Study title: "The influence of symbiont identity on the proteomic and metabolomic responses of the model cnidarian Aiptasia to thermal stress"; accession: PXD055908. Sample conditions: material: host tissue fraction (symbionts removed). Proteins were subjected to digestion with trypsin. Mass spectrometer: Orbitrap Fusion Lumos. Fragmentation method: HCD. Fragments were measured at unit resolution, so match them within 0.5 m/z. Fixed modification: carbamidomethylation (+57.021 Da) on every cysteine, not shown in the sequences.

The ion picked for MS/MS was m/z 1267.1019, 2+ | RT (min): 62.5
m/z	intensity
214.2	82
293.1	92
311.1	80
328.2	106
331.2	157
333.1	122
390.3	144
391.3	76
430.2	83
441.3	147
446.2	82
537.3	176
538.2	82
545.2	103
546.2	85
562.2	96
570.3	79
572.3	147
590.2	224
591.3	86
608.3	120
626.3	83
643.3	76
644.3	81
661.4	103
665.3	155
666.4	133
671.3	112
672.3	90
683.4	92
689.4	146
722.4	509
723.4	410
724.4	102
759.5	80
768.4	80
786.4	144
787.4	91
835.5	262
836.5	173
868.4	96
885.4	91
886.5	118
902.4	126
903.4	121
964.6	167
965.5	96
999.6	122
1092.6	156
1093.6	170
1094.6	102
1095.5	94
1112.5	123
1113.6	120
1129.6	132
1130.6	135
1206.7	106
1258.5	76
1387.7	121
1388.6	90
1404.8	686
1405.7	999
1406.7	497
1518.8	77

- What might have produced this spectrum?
  GSDCGLVNVNIPTNGAEIGGAFGGEK [secure]

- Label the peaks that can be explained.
  y3	333.1
y4	390.3
y5	537.3
y5 13C	538.2
a6	562.2
b6-H2O	572.3
b6	590.2
y6	608.3
a7	661.4
y7	665.3
b7-H2O	671.3
b7	689.4
y8	722.4
y16++	759.5
b8-NH3	786.4
b8-NH3 13C	787.4
y9	835.5
y9 13C	836.5
b9-NH3	885.4
b9	902.4
y10	964.6
y10 13C	965.5
y12	1092.6
b11-NH3	1112.5
b11	1129.6
y13	1206.7
y15	1404.8

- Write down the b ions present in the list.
  b6, b7, b9 and b11.